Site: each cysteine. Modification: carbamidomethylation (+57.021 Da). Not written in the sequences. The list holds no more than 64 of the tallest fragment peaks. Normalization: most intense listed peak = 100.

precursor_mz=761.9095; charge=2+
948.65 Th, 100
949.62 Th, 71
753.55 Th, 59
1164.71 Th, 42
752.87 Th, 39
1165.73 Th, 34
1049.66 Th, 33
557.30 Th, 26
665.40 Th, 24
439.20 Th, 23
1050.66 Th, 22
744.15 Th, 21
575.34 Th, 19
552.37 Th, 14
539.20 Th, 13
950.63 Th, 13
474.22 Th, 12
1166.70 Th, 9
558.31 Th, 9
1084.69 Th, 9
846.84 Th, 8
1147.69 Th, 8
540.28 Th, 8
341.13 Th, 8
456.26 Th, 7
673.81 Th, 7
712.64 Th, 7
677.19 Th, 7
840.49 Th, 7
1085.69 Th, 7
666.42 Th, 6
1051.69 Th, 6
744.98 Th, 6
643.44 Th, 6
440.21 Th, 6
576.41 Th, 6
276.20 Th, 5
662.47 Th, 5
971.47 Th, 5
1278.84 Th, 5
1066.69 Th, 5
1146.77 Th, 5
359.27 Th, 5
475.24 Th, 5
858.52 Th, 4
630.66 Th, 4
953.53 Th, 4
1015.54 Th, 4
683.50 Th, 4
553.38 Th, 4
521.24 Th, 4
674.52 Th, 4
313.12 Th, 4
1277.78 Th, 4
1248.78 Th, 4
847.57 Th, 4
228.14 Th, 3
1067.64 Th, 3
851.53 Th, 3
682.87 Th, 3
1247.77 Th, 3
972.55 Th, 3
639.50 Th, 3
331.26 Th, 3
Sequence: TGSIDTPSVLLYTR
How sure: 0.99
Mods: none
Chemical formula: C67H111N17O23
Theoretical neutral mass: 1521.8039 Da
Error: +0.4 ppm
Backbone bonds with an ion: 9 of 13
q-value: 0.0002
Protein match: Queuine tRNA-ribosyltransferase accessory subunit 2 (CHLRE_10g451000v5, A0A2K3DB64)
Protein's organism: Chlamydomonas reinhardtii
Observed mass: 1521.804 Da
Ion assignments:
228.14 → b3-H2O
276.20 → y2
331.26 → a4
359.27 → b4
439.20 → y3
440.21 → y3 M+1
456.26 → b5-H2O
474.22 → b5
475.24 → b5 M+1
552.37 → y4
553.38 → y4 M+1
557.30 → b6-H2O
558.31 → b6-H2O M+1
575.34 → b6
576.41 → b6 M+1
639.50 → y11^2
665.40 → y5
666.42 → y5 M+1
752.87 → parent-H2O^2
840.49 → b9-H2O
851.53 → y7
858.52 → b9
948.65 → y8
949.62 → y8 M+1
953.53 → b10-H2O
971.47 → b10
972.55 → b10 M+1
1049.66 → y9
1050.66 → y9 M+1
1066.69 → b11-H2O
1067.64 → b11-H2O M+1
1084.69 → b11
1085.69 → b11 M+1
1147.69 → y10-NH3
1164.71 → y10
1165.73 → y10 M+1
1247.77 → b12
1277.78 → y11

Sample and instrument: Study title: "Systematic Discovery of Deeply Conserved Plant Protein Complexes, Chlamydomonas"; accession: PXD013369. Sample species: Chlamydomonas reinhardtii. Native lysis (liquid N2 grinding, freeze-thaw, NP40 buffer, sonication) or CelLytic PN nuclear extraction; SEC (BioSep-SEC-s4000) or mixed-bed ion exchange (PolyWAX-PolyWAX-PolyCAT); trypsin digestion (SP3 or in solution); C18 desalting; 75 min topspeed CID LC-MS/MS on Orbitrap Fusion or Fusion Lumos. Sample details: run type: fraction series; strain: UTEX 2337 (cell wall-less); material: whole cells; extract: nuclear extract (CelLytic PN kit); method: size exclusion fractionation (BioSep-SEC-s4000), Orbitrap Fusion; fraction: 27. The enzyme used for digestion was trypsin. Fragment masses are of low resolution, good to about 0.5 m/z.